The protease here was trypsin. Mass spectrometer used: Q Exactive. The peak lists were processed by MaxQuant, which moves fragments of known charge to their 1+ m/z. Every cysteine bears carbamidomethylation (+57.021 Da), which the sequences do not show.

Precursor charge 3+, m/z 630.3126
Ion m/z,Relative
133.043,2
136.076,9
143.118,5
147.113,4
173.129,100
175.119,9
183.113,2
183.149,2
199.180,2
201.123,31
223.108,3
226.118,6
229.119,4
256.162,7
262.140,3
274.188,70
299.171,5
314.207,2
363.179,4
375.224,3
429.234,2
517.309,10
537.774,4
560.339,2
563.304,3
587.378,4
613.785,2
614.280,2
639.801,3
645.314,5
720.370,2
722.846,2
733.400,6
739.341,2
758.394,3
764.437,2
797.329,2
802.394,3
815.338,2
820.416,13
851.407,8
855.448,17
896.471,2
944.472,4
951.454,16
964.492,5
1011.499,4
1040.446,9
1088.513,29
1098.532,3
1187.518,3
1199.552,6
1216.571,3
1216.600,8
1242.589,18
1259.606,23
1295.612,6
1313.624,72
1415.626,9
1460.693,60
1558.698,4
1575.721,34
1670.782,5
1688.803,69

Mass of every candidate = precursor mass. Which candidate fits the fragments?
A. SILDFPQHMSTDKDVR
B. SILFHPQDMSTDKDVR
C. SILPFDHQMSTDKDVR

The answer is A, SILDFPQHMSTDKDVR.

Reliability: 0.99
What each peak is: 173.129 a2, 175.119 y1, 183.113 b2-H2O, 201.123 b2, 226.118 internal PQ, 229.119 internal LD, 274.188 y2, 314.207 b3, 363.179 internal PQH, 429.234 b4, 517.309 y4, 820.416 y7, 951.454 y8, 1088.513 y9, 1199.552 y10-NH3, 1216.571 y10, 1295.612 y11-H2O, 1313.624 y11, 1460.693 y12, 1558.698 y13-NH3, 1575.721 y13, 1670.782 y14-H2O, 1688.803 y14